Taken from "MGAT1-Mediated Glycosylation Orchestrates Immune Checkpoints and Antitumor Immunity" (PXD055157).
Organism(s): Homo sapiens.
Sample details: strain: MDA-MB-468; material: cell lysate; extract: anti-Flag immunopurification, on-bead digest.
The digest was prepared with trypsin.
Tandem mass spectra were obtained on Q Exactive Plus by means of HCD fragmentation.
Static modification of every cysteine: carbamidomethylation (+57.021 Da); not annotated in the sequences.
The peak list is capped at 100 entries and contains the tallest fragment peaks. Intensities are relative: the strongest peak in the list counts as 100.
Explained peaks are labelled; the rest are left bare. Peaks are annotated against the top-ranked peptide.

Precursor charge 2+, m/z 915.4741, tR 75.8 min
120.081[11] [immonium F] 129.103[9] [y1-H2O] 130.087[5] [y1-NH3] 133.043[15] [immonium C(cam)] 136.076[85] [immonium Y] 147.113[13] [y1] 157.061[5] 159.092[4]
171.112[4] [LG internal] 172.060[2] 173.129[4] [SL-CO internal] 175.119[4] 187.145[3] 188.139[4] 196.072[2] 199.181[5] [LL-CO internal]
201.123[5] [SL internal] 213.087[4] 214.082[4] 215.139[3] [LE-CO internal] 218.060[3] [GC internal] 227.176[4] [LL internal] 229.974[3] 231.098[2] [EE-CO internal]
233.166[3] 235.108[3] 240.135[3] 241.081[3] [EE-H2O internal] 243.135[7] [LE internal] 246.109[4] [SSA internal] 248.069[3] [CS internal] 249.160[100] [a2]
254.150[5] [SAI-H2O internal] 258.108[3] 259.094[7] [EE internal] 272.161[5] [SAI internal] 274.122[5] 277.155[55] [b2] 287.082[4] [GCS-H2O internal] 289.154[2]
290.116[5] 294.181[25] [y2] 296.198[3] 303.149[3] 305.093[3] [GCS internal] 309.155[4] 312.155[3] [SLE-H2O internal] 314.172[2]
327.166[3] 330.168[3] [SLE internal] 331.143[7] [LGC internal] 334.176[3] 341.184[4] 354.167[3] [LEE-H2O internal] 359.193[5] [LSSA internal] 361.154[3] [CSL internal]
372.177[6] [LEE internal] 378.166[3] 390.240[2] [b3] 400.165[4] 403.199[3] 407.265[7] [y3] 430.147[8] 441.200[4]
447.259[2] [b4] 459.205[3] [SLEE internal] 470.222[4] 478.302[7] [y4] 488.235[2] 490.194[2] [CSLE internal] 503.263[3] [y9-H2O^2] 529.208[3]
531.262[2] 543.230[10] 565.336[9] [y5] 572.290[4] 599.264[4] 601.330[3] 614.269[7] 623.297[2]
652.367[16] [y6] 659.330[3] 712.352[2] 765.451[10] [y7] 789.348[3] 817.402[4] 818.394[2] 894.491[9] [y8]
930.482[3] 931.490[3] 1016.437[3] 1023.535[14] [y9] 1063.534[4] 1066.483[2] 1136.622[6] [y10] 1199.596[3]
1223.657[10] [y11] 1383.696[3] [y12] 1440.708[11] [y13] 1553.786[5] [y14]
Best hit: YLLGCSLEELSSAIFK - firm
Elemental formula: C83H132N18O26S
Explained intensity: 75%
Bonds covered: 14 of 15
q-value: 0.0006
Protein match: Unconventional myosin-XVIIIa (MYO18A, Q92614)
Position in protein: 700-715
Species: Homo sapiens